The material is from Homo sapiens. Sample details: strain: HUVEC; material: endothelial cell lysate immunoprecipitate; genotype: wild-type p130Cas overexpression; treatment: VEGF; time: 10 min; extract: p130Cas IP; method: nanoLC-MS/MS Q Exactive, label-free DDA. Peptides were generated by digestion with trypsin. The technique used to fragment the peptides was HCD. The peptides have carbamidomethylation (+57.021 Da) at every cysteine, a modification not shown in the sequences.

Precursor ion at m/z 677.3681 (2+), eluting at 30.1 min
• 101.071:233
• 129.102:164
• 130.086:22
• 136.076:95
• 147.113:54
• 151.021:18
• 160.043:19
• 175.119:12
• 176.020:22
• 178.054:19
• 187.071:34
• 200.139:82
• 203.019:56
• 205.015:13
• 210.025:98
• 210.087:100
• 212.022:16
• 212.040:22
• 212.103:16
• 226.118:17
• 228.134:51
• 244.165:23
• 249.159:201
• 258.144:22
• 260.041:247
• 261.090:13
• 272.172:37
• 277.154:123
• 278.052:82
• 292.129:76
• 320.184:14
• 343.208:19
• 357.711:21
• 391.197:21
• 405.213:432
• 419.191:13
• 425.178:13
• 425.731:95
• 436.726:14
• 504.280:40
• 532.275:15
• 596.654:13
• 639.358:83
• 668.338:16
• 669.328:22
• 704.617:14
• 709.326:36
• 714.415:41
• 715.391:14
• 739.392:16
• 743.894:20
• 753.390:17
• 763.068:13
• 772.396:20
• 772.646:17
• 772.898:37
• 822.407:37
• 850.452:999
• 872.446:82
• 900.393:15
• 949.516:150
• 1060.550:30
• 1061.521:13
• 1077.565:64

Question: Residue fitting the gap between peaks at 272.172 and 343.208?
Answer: Peak-to-peak difference 71.036; matches alanine (A), residue mass 71.037.

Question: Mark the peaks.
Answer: 175.119: y1, 272.172: y2, 343.208: y3, 639.358: y6, 320.184: y6(2+), 753.390: y7, 850.452: y8, 425.731: y8(2+), 949.516: y9, 1077.565: y10, 277.154: b2, 405.213: b3, 504.280: b4, 1060.550: y10-17, 249.159: a2, 200.139: int. QV-28, 212.103: int. PN, 226.118: int. PQ, 228.134: int. QV, 292.129: int. YQ, 391.197: int. YQV, 101.071: Q immonium, 136.076: Y immonium

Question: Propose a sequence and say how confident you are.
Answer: LYQVPNPQAAPR (very high)

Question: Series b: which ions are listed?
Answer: b2, b3 and b4.

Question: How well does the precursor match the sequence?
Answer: Compared with the calculated m/z (677.3673), the error amounts to +1.2 ppm.

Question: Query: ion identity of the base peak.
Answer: The signal at m/z 850.452 is annotated y8: the last 8 residues (PNPQAAPR), charge 1+.

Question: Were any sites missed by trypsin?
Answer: Zero missed sites.